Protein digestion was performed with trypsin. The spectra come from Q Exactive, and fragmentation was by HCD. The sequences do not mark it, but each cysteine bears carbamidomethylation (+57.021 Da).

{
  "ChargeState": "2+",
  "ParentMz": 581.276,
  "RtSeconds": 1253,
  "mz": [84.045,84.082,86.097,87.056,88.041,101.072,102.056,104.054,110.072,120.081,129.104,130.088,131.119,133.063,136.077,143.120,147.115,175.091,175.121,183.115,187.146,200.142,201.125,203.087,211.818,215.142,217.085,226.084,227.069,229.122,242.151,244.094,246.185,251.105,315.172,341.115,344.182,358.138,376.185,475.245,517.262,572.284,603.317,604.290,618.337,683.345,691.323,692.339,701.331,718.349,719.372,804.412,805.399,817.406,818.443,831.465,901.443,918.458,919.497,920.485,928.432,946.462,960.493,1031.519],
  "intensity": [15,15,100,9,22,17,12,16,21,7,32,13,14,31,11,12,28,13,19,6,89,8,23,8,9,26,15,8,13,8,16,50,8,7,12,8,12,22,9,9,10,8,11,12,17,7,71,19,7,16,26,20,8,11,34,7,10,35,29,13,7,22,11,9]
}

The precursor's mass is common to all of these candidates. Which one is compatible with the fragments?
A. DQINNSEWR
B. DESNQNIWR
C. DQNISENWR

DQNISENWR, labeled C.

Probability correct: 99%
Assignments: immonium L/I = 86.097; y5+ = 691.323; b2+ = 244.094; y7+ = 918.458; a1+ = 88.041; b3+ = 358.138; y6+ = 804.412; y1+ = 175.121; immonium Q = 101.072; immonium E-H2O = 84.045; b2-NH3+ = 227.069; immonium E = 102.056; int. NIS = 315.172; y2-NH3+ = 344.182; y4+ = 604.290; y3+ = 475.245; immonium N = 87.056; b3-NH3+ = 341.115; b2-H2O+ = 226.084